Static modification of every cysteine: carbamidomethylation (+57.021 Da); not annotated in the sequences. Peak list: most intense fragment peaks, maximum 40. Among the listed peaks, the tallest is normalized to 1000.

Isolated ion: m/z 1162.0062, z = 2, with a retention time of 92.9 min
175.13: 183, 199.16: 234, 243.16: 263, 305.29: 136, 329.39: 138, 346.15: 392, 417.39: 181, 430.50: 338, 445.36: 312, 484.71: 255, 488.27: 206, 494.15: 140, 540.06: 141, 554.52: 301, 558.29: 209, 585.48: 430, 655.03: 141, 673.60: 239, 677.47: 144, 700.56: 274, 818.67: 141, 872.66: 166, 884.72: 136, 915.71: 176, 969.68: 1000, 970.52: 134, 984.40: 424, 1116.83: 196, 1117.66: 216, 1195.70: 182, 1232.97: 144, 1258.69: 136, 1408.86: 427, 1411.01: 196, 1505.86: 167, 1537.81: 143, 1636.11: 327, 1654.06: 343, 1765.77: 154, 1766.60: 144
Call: VMDVIIDEFNDDEDDQPGTR
P(correct): 0.90
PTMs: none
Chemical formula: C96H147N25O40S
Monoisotopic mass: 2321.9958 Da
Explained intensity: 29%
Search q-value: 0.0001
From protein: Ribosomal protein uS12 methylthiotransferase RimO (rimO, Q9RYW7)
Residues: 417-436
Taxon: Deinococcus radiodurans
Order not shown by the fragments: V1-D3, I5-D7, F9-D14, D15-Q16, P17-T19
Peak annotations:
  175.13 y(1)
  346.15 b(3)
  417.39 a(4)
  430.50 y(4)
  445.36 b(4)
  558.29 y(5) or b(5)
  673.60 y(6)
  915.71 b(8)
  1408.86 y(12)
  1537.81 y(13)
  1765.77 y(15) or b(15)

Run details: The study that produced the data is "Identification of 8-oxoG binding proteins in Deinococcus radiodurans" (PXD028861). The sample under study is from Deinococcus radiodurans R1 = ATCC 13939 = DSM 20539. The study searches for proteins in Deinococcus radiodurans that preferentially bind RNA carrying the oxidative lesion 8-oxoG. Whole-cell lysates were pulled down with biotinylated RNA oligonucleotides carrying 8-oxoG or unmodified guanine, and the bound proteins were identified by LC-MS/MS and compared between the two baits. Conditions of this sample: strain: R1 (ATCC 13939); material: whole-cell lysate; genotype: wild type; treatment: 8-oxoG-modified RNA bait; medium: TGY; time: harvested at OD600 0.8; extract: RNA affinity pull-down eluate. The protease here was trypsin. Peptides were fragmented with HCD. MS2 resolution: low (0.5 m/z tolerance).